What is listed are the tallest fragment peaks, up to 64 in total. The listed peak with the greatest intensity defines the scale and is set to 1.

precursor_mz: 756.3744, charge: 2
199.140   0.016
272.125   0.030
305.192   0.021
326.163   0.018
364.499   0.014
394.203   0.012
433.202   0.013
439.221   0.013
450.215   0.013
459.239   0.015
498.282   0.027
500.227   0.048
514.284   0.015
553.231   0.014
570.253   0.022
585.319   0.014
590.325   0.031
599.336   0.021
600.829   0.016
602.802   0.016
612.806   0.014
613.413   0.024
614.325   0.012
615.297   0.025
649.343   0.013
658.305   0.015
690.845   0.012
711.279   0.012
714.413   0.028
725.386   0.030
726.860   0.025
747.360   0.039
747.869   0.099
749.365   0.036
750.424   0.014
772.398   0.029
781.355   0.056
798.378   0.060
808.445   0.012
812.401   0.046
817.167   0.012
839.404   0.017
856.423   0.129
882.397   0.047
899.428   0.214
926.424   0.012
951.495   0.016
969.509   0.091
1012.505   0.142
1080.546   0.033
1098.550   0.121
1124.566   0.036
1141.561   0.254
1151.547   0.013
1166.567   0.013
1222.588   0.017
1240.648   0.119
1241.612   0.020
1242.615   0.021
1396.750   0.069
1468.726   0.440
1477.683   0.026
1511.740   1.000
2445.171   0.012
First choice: DGVVEITGK(carb)HEER
Confidence: fairly confident, 85%
PTMs: carbamylation on K9
Monoisotopic mass: 1510.7376 Da
Intensity explained: 57%
Backbone bonds with an ion: 7 of 12
Source protein: Heat shock protein beta-1 (HSPB1, P04792)
Species: Homo sapiens
Residues the ladder does not order: D1-V3, G8-K9, E11-R13
Peak identities: [(272.125, "b3"), (433.202, "y3"), (450.215, "y7++"), (500.227, "b5"), (553.231, "y4-NH3"), (570.253, "y4"), (747.360, "prec-H2O++"), (747.869, "prec-NH3++"), (781.355, "y6-NH3"), (798.378, "y6"), (882.397, "y7-NH3"), (899.428, "y7"), (1012.505, "y8"), (1141.561, "y9"), (1222.588, "y10-H2O"), (1240.648, "y10"), (1511.740, "prec")]

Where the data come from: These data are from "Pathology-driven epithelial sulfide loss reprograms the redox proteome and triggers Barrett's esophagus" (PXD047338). Organism(s): Homo sapiens. Sample conditions: material: esophageal biopsy. The proteins were cleaved with trypsin. Which instrument? timsTOF Pro 2.